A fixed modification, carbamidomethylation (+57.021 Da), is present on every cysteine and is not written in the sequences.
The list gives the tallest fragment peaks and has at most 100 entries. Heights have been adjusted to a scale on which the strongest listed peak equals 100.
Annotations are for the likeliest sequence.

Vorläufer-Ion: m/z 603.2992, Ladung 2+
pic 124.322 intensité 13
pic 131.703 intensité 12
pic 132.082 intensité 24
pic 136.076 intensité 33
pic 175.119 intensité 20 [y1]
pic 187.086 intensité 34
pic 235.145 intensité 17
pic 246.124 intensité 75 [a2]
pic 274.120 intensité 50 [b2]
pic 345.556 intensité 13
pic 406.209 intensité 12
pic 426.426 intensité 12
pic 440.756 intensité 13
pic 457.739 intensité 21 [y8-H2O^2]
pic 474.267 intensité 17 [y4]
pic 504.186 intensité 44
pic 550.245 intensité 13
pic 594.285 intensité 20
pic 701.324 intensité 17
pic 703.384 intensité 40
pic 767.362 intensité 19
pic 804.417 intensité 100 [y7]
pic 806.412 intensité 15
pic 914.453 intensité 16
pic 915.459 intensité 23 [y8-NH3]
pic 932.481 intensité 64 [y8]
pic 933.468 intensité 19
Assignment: SWQTTQEGLR - 0.99
Mods: none
Matched intensity: 49%
Bonds covered: 4 of 9
Protein: RNA-binding protein Musashi homolog 1 (MSI1, O43347)
Position in protein: 28-37
Observed mass: 1204.584 Da
Specificity: one end was not made by the enzyme
Order not shown by the fragments: S1-W2, T4-Q6, E7-L9

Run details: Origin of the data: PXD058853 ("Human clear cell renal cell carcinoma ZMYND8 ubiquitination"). Sample origin: Homo sapiens. The study asks how the ubiquitin ligase adaptor SPOP modifies ZMYND8 in clear cell renal cell carcinoma and drives mTOR inhibitor resistance. For this dataset, tagged ZMYND8 was co-expressed with ubiquitin and SPOP in 293T cells and immunopurified (anti-HA or anti-Flag) to map ubiquitination sites. Proteins were digested with trypsin. The instrument in this experiment was LTQ Orbitrap Elite. Fragments with a clear isotope pattern were recalculated as singly charged ions.